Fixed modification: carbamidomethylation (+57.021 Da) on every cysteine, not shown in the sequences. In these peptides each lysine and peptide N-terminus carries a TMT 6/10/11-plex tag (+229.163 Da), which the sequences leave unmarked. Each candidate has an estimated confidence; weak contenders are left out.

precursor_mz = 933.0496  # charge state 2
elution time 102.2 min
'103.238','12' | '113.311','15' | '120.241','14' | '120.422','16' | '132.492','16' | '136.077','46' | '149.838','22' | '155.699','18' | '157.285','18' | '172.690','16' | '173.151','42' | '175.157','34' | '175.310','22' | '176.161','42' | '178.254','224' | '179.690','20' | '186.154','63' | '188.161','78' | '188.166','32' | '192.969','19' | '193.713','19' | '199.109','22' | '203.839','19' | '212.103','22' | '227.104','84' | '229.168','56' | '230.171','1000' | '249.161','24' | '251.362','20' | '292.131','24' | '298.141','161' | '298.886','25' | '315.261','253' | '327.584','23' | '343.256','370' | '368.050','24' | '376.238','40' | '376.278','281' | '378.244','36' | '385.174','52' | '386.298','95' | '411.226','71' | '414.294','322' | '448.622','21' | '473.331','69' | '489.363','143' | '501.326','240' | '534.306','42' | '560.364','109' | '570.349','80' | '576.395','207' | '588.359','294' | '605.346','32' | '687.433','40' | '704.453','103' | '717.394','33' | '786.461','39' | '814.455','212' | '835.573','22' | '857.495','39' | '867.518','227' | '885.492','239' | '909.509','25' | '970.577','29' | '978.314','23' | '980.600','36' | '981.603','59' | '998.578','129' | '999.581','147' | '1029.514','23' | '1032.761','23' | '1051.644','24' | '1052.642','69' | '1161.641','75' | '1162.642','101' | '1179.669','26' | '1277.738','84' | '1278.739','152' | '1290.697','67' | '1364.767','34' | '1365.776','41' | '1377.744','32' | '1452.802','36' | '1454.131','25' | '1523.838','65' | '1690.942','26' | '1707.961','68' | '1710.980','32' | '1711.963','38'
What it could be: {"LASSPEAIYQSLK": "99%"}
Theoretical neutral mass: 1864.0712 Da
Precursor error: +7.2 ppm
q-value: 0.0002
Taxon: Desulfitobacterium hafniense
Precursor neutral mass: 1864.085 Da
Peak annotations: 136.077 is immonium Y, 199.109 is internal PE-CO, 227.104 is internal PE, 230.171 is tag ion, 292.131 is internal YQ, 298.141 is internal PEA, 315.261 is a1, 343.256 is b1, 376.278 is y1, 385.174 is internal SPEA, 386.298 is a2, 411.226 is internal PEAI, 414.294 is b2, 473.331 is a3, 489.363 is y2, 501.326 is b3, 560.364 is a4, 570.349 is b4-H2O, 576.395 is y3, 588.359 is b4, 687.433 is y4-NH3, 704.453 is y4, 717.394 is y11-H2O^2+, 786.461 is a6, 814.455 is b6, 857.495 is a7, 867.518 is y5, 885.492 is b7, 970.577 is a8, 980.600 is y6, 998.578 is b8, 999.581 is b8 isotope, 1051.644 is y7, 1161.641 is b9, 1162.642 is b9 isotope, 1277.738 is y9, 1364.767 is y10, 1365.776 is y10 isotope

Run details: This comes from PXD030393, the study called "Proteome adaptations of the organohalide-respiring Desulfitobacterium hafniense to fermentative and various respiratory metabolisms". Species of origin: Desulfitobacterium hafniense DCB-2. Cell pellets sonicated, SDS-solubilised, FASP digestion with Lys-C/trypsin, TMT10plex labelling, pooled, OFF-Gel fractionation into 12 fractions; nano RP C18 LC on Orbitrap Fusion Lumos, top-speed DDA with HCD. Recorded for this sample: strain: DCB-2; material: cells; extract: OFF-Gel peptide fraction; fraction: 07. Protein digestion was performed with trypsin. The peptide ions were fragmented by HCD; the mass spectrometer was Orbitrap Fusion Lumos.